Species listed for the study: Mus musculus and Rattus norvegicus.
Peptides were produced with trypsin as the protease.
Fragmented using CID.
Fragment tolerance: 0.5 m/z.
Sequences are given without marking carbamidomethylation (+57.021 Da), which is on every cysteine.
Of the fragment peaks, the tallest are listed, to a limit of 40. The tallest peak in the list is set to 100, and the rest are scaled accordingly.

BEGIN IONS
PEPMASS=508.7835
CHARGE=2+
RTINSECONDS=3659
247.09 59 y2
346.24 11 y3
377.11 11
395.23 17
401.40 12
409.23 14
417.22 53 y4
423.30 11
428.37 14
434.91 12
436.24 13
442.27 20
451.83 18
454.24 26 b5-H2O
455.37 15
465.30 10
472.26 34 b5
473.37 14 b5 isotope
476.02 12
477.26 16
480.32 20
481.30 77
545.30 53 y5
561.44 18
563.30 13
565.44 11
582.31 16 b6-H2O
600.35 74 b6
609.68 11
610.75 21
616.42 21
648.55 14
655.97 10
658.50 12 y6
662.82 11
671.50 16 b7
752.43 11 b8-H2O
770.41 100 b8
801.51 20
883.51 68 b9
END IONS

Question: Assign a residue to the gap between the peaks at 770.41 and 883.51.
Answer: Subtraction gives 113.10, which matches the residue mass of leucine or isoleucine (L/I) (113.08).

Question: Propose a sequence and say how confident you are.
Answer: GLSTLQAVLD
Confidence: 0.99
Lower-ranked matches: none close

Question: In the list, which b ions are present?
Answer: b5, b6, b7, b8 and b9.

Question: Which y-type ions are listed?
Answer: y2, y3, y4, y5 and y6.

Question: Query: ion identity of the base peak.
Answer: Ion: b8. m/z: 770.41. Corresponds to the first 8 residues (GLSTLQAV), charge 1+.

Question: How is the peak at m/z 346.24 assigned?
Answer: m/z 346.24 is labelled y3, which refers to the last 3 residues (VLD), charge 1+.